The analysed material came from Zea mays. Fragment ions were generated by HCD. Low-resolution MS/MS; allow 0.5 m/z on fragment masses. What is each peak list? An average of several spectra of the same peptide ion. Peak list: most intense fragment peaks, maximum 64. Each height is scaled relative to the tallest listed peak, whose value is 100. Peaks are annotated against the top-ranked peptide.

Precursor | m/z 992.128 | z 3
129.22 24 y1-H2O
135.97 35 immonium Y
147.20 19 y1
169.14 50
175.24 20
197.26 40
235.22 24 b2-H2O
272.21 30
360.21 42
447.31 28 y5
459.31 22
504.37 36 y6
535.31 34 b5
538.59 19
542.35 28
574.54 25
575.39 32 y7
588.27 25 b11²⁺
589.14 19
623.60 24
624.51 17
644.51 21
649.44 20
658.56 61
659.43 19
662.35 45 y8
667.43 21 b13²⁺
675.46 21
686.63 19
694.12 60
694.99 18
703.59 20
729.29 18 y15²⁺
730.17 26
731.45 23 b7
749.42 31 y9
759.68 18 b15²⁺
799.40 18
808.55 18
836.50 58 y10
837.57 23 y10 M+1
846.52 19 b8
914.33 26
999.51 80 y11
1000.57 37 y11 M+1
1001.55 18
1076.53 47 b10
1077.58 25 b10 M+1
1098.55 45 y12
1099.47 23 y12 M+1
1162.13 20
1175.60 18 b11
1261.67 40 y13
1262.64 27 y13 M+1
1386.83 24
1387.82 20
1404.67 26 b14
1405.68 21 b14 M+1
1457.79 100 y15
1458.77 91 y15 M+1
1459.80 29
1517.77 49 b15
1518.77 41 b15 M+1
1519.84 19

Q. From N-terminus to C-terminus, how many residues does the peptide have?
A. Residues: 30.

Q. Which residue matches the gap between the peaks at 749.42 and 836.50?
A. Observed difference: 87.08. Matching residue: serine (S). Residue mass: 87.03.

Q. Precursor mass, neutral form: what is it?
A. Multiplying (m/z − 1.00728) by 3 gives a neutral mass of 2973.362 Da.

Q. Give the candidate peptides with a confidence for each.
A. DHGPQPVDDDVASALPVYVYSSSAGGEGGK
Estimated confidence: 0.99
Other contenders: none

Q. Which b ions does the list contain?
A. b5, b7, b8, b10, b11, b13, b14 and b15.